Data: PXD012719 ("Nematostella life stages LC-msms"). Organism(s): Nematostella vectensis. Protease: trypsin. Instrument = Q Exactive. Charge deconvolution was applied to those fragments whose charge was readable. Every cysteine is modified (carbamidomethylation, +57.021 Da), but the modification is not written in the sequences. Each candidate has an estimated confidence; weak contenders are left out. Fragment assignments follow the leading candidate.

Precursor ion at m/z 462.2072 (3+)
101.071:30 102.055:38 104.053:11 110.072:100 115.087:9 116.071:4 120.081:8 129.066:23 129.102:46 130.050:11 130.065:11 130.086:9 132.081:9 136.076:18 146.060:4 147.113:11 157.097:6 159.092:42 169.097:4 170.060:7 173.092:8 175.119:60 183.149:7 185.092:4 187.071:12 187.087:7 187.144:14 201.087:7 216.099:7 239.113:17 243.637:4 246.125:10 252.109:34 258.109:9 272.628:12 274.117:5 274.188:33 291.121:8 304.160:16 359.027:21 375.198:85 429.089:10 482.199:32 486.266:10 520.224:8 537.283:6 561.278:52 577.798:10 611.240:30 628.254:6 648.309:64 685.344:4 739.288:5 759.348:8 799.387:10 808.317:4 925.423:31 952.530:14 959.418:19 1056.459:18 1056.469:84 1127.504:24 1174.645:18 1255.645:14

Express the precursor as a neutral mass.
The calculation (m/z − 1.00728) × 3 returns 1383.600 Da.

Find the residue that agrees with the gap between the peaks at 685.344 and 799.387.
A residue mass of 114.043, that of asparagine (N), matches the observed gap of 114.043.

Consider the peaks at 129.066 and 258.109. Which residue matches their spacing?
A difference of 129.043 is observed; it matches glutamate (E), residue mass 129.043.

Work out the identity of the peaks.
y1 +R 175.12, y5 685.34, y6 +N 799.39, y7 +C 959.42, y8 +P 1056.47, y9 +A 1127.50, b2 +AG 129.07, b3 +E 258.11, y8-17^2 520.22, a2 101.07, imm(E) 102.06, imm(M) 104.05, imm(H) 110.07

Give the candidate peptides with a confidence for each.
AGEAPCNHEIMR - confident

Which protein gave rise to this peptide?
COP9 signalosome complex subunit 6 (NEMVEDRAFT_v1g122914, A7SLN0), residues 235 to 246.

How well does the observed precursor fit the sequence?
Calculated m/z: 462.2081; error: -1.9 ppm.

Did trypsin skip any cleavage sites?
Zero missed sites.

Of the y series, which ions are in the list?
y1, y5, y6, y7, y8 and y9.